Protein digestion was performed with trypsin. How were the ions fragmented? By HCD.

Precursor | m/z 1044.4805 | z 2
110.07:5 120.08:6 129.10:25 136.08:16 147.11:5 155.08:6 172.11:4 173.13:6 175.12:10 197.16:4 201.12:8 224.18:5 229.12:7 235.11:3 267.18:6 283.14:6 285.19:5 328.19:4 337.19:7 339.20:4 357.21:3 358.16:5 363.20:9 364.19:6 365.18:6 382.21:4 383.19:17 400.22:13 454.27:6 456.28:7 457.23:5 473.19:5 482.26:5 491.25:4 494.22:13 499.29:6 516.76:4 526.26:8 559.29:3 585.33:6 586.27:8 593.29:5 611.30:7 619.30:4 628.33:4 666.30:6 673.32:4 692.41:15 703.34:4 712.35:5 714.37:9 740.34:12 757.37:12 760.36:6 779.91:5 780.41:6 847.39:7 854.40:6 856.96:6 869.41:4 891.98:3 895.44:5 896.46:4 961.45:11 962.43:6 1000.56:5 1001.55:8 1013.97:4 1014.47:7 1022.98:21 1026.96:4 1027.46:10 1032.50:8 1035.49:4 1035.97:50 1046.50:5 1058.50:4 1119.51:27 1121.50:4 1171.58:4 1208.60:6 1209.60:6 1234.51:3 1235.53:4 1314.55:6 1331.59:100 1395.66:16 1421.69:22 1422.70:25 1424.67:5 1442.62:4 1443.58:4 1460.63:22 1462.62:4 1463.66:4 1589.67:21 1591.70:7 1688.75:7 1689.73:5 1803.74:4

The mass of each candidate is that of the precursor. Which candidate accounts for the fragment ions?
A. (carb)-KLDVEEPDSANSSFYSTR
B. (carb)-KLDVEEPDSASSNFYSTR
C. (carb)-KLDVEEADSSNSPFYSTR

A = (carb)-KLDVEEPDSANSSFYSTR.

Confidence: almost certain, 99%
Ions assigned:
m/z 120.08: F immonium
m/z 136.08: Y immonium
m/z 172.11: b1
m/z 175.12: y1
m/z 201.12: LD-CO internal
m/z 229.12: LD internal
m/z 235.11: SF internal
m/z 267.18: b2-H2O
m/z 285.19: b2
m/z 328.19: LDV internal
m/z 358.16: VEE internal
m/z 363.20: y3
m/z 382.21: b3-H2O
m/z 383.19: b3-NH3
m/z 400.22: b3
m/z 457.23: LDVE internal
m/z 473.19: DVEE internal
m/z 482.26: b4-NH3
m/z 499.29: b4
m/z 526.26: y4
m/z 611.30: b5-NH3
m/z 628.33: b5
m/z 666.30: y12++
m/z 673.32: y5
m/z 740.34: b6-NH3
m/z 757.37: b6
m/z 760.36: y6
m/z 847.39: y7
m/z 961.45: y8
m/z 1014.47: y9-H2O
m/z 1035.49: precursor-H2O++
m/z 1035.97: precursor-NH3++
m/z 1119.51: y10
m/z 1234.51: y11
m/z 1314.55: y12-NH3
m/z 1331.59: y12
m/z 1442.62: y13-H2O
m/z 1443.58: y13-NH3
m/z 1460.63: y13
m/z 1589.67: y14
m/z 1688.75: y15
m/z 1803.74: y16